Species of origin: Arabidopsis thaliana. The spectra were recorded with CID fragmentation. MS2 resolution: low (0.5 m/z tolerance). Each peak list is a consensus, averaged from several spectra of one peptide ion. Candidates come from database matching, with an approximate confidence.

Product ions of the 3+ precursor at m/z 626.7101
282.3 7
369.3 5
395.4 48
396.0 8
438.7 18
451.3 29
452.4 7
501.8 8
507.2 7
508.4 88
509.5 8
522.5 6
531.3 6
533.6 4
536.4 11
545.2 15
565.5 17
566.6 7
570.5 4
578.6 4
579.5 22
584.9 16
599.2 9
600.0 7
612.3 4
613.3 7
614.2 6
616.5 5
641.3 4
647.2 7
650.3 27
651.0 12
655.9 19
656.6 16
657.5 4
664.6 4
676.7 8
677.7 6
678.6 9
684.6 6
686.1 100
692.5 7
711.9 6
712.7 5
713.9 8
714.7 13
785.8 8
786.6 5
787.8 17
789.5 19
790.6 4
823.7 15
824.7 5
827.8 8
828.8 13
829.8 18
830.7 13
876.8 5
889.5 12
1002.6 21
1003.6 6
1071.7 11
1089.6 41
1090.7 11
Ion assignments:
y1 +K(+304.21)	451.3
y2 +G	508.4
y3 +A	579.5
y4 +L	692.5
y5 +P	789.5
y5^2	395.4
y6^2 +S	438.7
b5	889.5
b6 +L	1002.6
b6^2	501.8
b7 +S	1089.6
b7^2	545.2
b9^2 +PL	650.3
b10^2 +A	686.1
b11^2 +G	714.7
b7-H2O^2	536.4
b8-H2O^2	584.9
b9-H2O^2	641.3
y1 iso1	452.4
y2 iso1	509.5
y5 iso1	790.6
b6 iso1	1003.6
b7 iso1	1090.7
Call: (+304.21)-LDQDILSPLAGK(+304.21) [confident]
Molecular formula: C70[13C]14H144N20[15N]2O25
Monoisotopic mass: 1877.1083 Da
Matched intensity: 61%
Backbone bonds with an ion: 7 of 11
Order not fixed by the main ion series: L1-I5